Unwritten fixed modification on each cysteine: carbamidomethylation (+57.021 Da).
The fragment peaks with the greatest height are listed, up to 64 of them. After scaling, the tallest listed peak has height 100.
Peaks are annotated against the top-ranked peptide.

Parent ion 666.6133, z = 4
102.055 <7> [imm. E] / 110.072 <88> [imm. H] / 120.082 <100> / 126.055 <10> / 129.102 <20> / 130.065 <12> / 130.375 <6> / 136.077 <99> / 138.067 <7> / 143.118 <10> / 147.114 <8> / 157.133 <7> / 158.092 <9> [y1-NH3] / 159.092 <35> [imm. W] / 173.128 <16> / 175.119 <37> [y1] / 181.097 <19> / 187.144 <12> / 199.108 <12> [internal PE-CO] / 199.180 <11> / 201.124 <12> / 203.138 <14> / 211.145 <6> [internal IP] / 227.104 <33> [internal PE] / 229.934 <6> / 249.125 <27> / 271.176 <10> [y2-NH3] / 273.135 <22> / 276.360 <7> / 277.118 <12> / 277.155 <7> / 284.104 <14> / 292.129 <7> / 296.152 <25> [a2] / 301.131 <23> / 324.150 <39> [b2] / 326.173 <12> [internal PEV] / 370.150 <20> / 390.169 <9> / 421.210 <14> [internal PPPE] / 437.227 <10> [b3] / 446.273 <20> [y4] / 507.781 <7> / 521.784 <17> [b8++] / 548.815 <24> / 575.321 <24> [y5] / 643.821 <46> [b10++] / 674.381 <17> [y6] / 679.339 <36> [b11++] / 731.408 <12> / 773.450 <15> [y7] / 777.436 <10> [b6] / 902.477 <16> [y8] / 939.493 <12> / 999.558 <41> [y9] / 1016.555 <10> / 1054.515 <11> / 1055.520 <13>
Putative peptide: HWLLNLHQEDAIPPPEVVESALR
Probability correct: 99%
Mods: none | Monoisotopic mass: 2662.3867 Da | Explained intensity: 49% | Bond coverage: 13 of 22 | Observed mass: 2662.424 Da | Order not fixed by the main ion series: H1-W2, L4-L6, H7-Q8, E9-D10, I12-P14, S20-L22

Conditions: Organisms in this study: Rattus norvegicus and Clonorchis sinensis. Proteome characterisation of adult Clonorchis sinensis liver flukes, a carcinogenic parasite, to find excretory-secretory products, tegument proteins and outer surface proteins. Three fractions were each analysed once: 6-h culture supernatant, sequentially extracted tegument, and surface-biotinylated proteins purified by streptavidin. Sample details: time: adult stage. Protease for the digest: trypsin. Run on LTQ Orbitrap Elite.